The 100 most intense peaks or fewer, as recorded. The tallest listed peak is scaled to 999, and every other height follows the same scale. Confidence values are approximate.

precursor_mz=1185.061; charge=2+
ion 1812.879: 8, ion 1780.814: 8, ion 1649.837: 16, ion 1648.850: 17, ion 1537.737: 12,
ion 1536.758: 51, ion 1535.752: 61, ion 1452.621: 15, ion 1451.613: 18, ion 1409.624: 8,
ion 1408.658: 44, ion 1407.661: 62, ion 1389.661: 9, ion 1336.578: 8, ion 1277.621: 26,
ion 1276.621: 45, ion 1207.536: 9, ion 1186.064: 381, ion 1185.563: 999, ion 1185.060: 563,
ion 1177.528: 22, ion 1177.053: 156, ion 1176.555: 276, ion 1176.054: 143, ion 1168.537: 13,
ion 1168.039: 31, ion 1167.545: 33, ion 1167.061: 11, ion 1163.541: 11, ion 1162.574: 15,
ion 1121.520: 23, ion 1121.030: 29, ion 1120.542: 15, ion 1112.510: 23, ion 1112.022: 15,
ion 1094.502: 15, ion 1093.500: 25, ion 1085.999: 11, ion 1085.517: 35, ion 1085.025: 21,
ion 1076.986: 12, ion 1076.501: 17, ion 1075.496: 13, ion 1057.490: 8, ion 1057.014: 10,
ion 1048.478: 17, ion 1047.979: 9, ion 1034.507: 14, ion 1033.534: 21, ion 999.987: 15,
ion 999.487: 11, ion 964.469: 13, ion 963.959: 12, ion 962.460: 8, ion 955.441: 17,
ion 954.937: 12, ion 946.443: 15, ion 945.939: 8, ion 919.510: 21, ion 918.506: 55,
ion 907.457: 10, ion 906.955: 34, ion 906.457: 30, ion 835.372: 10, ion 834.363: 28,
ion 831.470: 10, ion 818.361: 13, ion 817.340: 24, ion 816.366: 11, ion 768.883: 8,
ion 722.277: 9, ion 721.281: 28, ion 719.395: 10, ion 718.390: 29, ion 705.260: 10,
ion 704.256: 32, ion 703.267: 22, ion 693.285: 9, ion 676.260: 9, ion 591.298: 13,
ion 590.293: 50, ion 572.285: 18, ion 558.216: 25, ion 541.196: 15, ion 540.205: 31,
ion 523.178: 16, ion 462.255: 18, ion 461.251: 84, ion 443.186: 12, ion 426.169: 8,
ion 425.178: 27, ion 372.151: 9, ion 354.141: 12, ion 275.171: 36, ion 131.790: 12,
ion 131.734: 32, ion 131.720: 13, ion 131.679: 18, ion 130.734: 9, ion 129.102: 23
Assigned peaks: 1185.563 (p++ isotope), 1185.060 (p++), 1186.064 (p++ 2nd isotope), 1176.555 (p-NH3++), 1177.053 (p-NH3++ isotope), 1176.054 (p-H2O++), 461.251 (y4), 1407.661 (y12), 1535.752 (y13), 918.506 (y8), 1536.758 (y13 isotope), 590.293 (y5), 1276.621 (y11), 1408.658 (y12 isotope), 275.171 (y3), 906.955 (y15++ isotope), 704.256 (b7-NH3), 540.205 (b6-H2O), 906.457 (y15++), 718.390 (y6), 834.363 (b8), 721.281 (b7), 425.178 (b5-H2O), 1277.621 (y11 isotope), 1093.500 (b10), 558.216 (b6), 817.340 (b8-NH3), 129.102 (y1-H2O), 703.267 (b7-H2O), 1033.534 (y9), 1085.025 (y19++), 919.510 (y8 isotope), 1451.613 (b13), 572.285 (y5-H2O), 462.255 (y4 isotope), 1076.501 (b10-H2O isotope), 1048.478 (b18++ isotope), 1648.850 (y14), 955.441 (b17++ isotope), 1162.574 (y10), 1452.621 (b13 isotope), 1094.502 (b10 isotope), 541.196 (b6-NH3), 999.987 (y17++ isotope), 1120.542 (y20++), 946.443 (b17-H2O++ isotope), 1075.496 (b10-H2O), 964.469 (y16++ isotope), 591.298 (y5 isotope), 354.141 (b4-H2O), 954.937 (b17++), 443.186 (b5), 963.959 (y16++), 999.487 (y17++), 835.372 (b8 isotope), 907.457 (y15++ 2nd isotope), 719.395 (y6 isotope), 705.260 (b7-NH3 isotope), 831.470 (y7), 1389.661 (y12-H2O), 1207.536 (b11), 693.285 (a7), 1047.979 (b18++), 372.151 (b4), 945.939 (b17-H2O++), 426.169 (b5-NH3), 1336.578 (b12), 962.460 (b9)
Candidate: EAGNADYIKMNEDSLKEWGAK
Posterior probability: 99%
Formula: C102H157N27O36S
Cleavages seen: 17 of 20
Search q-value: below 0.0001
Protein: Uncharacterized protein (Celly_3159, F0RE21)
Neutral mass: 2368.107 Da

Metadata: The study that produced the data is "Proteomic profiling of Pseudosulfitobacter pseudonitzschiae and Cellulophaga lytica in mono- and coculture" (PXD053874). The study covers Cellulophaga lytica and Pseudosulfitobacter pseudonitzschiae. Sample details: material: cells from agar colonies; medium: RMAR agar (1.2% agar). Cleavage enzyme: trypsin. The peptide ions were fragmented by HCD; the mass spectrometer was Orbitrap Exploris 480.